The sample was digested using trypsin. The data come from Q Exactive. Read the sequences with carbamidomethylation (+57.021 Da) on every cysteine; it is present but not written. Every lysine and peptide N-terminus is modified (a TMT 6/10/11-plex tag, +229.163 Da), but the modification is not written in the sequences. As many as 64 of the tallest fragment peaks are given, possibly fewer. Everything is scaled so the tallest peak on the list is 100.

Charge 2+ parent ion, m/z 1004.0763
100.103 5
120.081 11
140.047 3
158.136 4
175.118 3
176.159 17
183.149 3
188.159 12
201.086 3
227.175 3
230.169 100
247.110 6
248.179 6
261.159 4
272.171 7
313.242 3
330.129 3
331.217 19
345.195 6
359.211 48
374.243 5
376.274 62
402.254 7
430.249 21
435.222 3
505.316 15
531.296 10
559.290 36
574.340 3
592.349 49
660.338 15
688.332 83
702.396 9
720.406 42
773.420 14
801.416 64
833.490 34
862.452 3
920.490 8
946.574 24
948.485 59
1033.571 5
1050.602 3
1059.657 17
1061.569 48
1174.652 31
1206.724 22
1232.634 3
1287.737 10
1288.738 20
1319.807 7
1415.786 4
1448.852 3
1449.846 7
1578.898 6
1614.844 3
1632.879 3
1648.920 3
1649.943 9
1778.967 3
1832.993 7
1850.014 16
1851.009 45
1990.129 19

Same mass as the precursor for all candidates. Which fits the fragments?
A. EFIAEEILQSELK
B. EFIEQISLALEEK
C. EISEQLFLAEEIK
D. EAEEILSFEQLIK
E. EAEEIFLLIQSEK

Answer: E

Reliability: almost certain
Peaks accounted for: y1 376.274; y2 505.316; y3 592.349; y4 720.406; y5 833.490; y6 946.574; y7 1059.657; y8 1206.724; y9 1319.807; y10 1448.852; y12 1648.920; b1 359.211; b2 430.249; b3 559.290; b4 688.332; b5 801.416; b6 948.485; b7 1061.569; b8 1174.652; b9 1287.737; b10 1415.786; y3-H2O 574.340; y4-H2O 702.396; b12-NH3 1614.844; a1 331.217; a2 402.254; a3 531.296; a4 660.338; a5 773.420; a6 920.490; a7 1033.571; internal AE 201.086; internal LL 227.175; internal IF 261.159; internal AEE 330.129; internal IFL 374.243; Imm-F 120.081; tag ion 230.169